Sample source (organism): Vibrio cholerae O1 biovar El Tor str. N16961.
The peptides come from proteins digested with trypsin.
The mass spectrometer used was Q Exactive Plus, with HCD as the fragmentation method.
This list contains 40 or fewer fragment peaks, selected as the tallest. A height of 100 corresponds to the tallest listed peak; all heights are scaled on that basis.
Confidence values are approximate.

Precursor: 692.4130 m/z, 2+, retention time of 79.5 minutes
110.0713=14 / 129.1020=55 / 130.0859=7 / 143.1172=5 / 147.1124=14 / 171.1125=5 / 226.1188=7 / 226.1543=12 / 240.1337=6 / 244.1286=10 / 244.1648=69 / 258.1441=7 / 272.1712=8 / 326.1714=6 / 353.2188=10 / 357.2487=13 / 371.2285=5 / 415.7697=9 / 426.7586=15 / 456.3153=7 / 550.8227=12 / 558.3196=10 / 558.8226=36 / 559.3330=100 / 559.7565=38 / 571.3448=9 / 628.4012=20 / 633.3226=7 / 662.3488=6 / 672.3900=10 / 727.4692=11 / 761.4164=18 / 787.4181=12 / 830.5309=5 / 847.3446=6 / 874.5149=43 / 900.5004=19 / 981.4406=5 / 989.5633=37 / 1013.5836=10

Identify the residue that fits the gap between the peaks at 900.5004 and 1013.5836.
The gap is 113.0832, which matches leucine or isoleucine (L/I), residue mass 113.0841.

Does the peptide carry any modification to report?
Modifications to report: none.

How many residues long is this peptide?
The peptide has 13 residues.

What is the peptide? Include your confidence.
#1 GLSLLLDTPLDVK, 90%

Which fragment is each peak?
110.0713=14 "?" / 129.1020=55 "y_1-18" / 130.0859=7 "y_1-17" / 143.1172=5 "a_2" / 147.1124=14 "y_1" / 171.1125=5 "b_2" / 226.1188=7 "?" / 226.1543=12 "?" / 240.1337=6 "b_3-18" / 244.1286=10 "?" / 244.1648=69 "?" / 258.1441=7 "b_3" / 272.1712=8 "?" / 326.1714=6 "?" / 353.2188=10 "b_4-18" / 357.2487=13 "?" / 371.2285=5 "b_4" / 415.7697=9 "?" / 426.7586=15 "?" / 456.3153=7 "?" / 550.8227=12 "?" / 558.3196=10 "?" / 558.8226=36 "?" / 559.3330=100 "?" / 559.7565=38 "?" / 571.3448=9 "y_5" / 628.4012=20 "?" / 633.3226=7 "?" / 662.3488=6 "?" / 672.3900=10 "y_6" / 727.4692=11 "?" / 761.4164=18 "?" / 787.4181=12 "y_7" / 830.5309=5 "?" / 847.3446=6 "?" / 874.5149=43 "?" / 900.5004=19 "y_8" / 981.4406=5 "?" / 989.5633=37 "?" / 1013.5836=10 "y_9"

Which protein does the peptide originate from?
PilZ domain-containing protein (VC_2344, Q9KPM3), residues 501 to 513.

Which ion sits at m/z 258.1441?
m/z 258.1441 represents b_3, namely the first 3 residues (GLS), charge 1+.